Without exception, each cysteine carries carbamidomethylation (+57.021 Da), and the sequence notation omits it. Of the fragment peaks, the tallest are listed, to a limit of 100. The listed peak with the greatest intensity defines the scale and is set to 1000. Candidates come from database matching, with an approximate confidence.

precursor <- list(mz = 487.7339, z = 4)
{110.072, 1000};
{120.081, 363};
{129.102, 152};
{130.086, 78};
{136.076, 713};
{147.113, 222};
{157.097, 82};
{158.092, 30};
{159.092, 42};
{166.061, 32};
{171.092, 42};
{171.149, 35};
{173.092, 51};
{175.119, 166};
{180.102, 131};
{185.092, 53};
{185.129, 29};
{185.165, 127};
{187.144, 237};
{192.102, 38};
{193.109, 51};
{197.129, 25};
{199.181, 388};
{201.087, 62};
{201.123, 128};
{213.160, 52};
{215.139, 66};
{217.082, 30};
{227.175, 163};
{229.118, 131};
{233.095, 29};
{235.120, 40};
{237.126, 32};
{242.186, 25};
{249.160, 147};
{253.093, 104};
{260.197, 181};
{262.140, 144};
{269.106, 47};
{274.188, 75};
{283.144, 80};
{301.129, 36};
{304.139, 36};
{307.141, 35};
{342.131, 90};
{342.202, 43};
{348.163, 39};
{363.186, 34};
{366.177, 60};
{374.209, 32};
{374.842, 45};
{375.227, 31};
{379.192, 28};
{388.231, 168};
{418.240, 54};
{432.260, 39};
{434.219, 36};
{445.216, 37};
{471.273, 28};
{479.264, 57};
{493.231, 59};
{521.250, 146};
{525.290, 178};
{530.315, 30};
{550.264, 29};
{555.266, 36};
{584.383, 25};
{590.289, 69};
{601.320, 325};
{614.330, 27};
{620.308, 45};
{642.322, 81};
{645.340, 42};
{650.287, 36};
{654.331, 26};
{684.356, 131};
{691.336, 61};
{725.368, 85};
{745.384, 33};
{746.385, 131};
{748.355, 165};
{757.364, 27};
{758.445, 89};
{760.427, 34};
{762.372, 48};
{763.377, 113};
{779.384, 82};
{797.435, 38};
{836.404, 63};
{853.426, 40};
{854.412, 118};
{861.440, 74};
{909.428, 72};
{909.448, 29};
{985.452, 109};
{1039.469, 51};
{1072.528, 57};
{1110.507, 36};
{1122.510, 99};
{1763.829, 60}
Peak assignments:
m/z 110.072: imm H
m/z 136.076: imm Y
m/z 157.097: a_2
m/z 158.092: y_1-NH3
m/z 175.119: y_1
m/z 185.092: b_2
m/z 274.188: y_2
m/z 304.139: b_3-H2O
m/z 342.202: DIL internal
m/z 363.186: y_6++
m/z 366.177: HDI internal
m/z 374.842: y_9+++
m/z 388.231: y_3
m/z 479.264: HDIL internal
m/z 493.231: y_8++
m/z 525.290: y_4
m/z 550.264: b_5
m/z 645.340: b_6-H2O
m/z 654.331: y_5
m/z 725.368: y_6
m/z 836.404: y_7-H2O
m/z 854.412: y_7
m/z 985.452: y_8
m/z 1122.510: y_9
m/z 1763.829: y_14
Peptide: SPHDILYHMEAEHNVR (prob. 0.99)
PTMs: none; Molecular formula: C84H126N26O26S; Theoretical neutral mass: 1946.9057 Da; Precursor mass error: +0.4 ppm; Explained intensity: 36%; Cleavages seen: 11 of 15; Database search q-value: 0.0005

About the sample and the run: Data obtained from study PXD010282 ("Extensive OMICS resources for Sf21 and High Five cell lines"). The study's record names Spodoptera frugiperda and Trichoplusia ni. The sample: strain: Sf21; material: cells; extract: tryptic peptides, high pH reversed-phase prefractionated; method: MaxQuant Andromeda peak list, HCD FTMS. Protein cleavage by trypsin. Processing: isotope clusters collapsed and converted to charge 1; other peaks left as measured.